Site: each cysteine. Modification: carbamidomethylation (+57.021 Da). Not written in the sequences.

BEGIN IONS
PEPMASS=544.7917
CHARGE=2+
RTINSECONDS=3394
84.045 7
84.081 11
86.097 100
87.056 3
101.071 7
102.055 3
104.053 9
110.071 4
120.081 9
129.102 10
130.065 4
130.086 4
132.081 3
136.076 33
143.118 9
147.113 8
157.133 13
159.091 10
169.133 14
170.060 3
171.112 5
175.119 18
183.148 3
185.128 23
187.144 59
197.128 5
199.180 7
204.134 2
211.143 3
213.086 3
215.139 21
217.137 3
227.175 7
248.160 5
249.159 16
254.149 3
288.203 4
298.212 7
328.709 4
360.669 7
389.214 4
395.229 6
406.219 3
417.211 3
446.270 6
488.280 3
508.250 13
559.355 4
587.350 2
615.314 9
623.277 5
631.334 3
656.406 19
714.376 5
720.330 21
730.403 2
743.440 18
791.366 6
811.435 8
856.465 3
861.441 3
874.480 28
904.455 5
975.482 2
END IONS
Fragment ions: 175.119 is y1, 508.250 is y4, 623.277 is y5, 720.330 is y6, 360.669 is y6^2, 791.366 is y7, 904.455 is y8, 975.482 is y9, 185.128 is b2, 298.212 is b3, 157.133 is a2, 86.097 is Imm-L/I, 120.081 is Imm-F
Best candidate: LALAPDFADR - near certain
Precursor error: +2.4 ppm
Bonds covered: 7 of 9
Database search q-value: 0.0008
Stretches of unproven order: F7-D9

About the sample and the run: Protease: trypsin. These are HCD spectra acquired on Q Exactive.